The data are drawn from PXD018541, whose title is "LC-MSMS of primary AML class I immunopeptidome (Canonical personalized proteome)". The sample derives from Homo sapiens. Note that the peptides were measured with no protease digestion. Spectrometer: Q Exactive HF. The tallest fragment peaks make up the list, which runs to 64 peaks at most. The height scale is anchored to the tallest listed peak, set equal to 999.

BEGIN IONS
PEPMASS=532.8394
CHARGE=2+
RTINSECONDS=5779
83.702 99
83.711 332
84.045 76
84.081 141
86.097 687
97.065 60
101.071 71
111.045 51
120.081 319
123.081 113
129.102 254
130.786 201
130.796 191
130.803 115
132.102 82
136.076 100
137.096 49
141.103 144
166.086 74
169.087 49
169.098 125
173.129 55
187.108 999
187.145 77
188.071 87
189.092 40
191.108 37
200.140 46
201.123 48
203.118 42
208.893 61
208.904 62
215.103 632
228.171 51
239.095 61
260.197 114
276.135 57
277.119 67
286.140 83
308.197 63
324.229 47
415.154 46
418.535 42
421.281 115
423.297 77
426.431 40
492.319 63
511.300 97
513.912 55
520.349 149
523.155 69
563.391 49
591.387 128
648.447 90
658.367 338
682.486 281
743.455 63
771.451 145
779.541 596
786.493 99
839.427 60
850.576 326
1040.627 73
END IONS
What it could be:
1. DVAPPLLVKL, probability 99%
PTMs: none | Elemental formula: C51H89N11O13 | Theoretical neutral mass: 1063.6641 Da | Bonds covered: 5 of 9 | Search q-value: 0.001 | Neutral mass: 1063.664 Da | Residues the ladder does not order: D1-V2, P5-V8
Peak labels:
- K-NH3 immonium, 84.081
- L/I immonium, 86.097
- y(1)+, 132.102
- AP-CO internal, 141.103
- AP internal, 169.098
- a(2)+, 187.108
- b(2)+, 215.103
- VK internal, 228.171
- y(2)+, 260.197
- b(3)+, 286.140
- PPL internal, 308.197
- PLL internal, 324.229
- PPLL internal, 421.281
- PLLV internal, 423.297
- PPLLV internal, 520.349
- PPLLVK internal, 648.447
- y(6)+, 682.486
- y(7)+, 779.541
- y(8)+, 850.576